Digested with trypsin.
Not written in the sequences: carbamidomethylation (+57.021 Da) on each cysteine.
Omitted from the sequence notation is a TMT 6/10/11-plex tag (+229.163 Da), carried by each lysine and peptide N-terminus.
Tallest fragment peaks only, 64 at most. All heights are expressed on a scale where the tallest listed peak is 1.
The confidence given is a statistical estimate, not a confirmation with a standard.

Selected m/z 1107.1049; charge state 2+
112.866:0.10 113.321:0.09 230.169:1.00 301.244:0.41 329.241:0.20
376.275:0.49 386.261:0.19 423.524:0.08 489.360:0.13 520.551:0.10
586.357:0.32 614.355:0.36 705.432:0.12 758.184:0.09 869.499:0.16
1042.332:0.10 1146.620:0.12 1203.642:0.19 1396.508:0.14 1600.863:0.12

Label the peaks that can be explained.
| m/z | ion |
|---|---|
| 230.17 | whole tag |
| 376.28 | y1 |
| 301.24 | a1 |
| 614.36 | b4 |
| 586.36 | a4 |
| 329.24 | b1 |
| 1203.64 | y9 |
| 386.26 | b2 |
| 489.36 | y2 |
| 705.43 | y4 |
| 1146.62 | y8 |

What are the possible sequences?
VGPMPWLGPQTDESIK 99%

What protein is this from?
Ferrochelatase, mitochondrial (FECH, P22830), residues 305 to 320.

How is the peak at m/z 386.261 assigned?
What appears at m/z 386.261 is b2, namely the first 2 residues (VG), charge 1+.